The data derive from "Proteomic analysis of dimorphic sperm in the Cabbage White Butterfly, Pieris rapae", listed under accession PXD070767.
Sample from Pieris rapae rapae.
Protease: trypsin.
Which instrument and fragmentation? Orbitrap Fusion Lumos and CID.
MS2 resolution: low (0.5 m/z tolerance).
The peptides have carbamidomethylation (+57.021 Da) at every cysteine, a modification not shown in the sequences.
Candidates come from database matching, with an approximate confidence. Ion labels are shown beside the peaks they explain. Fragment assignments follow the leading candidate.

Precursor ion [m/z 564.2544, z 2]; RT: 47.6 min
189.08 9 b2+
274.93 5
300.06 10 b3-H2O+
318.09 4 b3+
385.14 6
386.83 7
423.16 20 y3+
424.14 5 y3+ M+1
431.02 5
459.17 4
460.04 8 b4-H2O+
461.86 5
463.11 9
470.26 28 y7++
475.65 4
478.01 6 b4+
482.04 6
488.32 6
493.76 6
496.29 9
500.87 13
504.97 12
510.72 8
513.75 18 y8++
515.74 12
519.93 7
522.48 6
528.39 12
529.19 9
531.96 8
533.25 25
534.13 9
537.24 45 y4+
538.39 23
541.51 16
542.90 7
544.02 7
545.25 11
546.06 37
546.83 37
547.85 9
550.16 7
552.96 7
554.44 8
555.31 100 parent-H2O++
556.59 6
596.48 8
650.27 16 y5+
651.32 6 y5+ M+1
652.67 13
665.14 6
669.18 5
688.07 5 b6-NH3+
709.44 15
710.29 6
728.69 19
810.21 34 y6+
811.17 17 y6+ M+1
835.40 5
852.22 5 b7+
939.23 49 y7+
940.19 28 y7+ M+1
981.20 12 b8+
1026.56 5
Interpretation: TSECLNFEK
Confidence: high, 99%
Theoretical neutral mass: 1126.4965 Da; Precursor error: -2.0 ppm; Intensity explained: 49%; Order taken from the database: none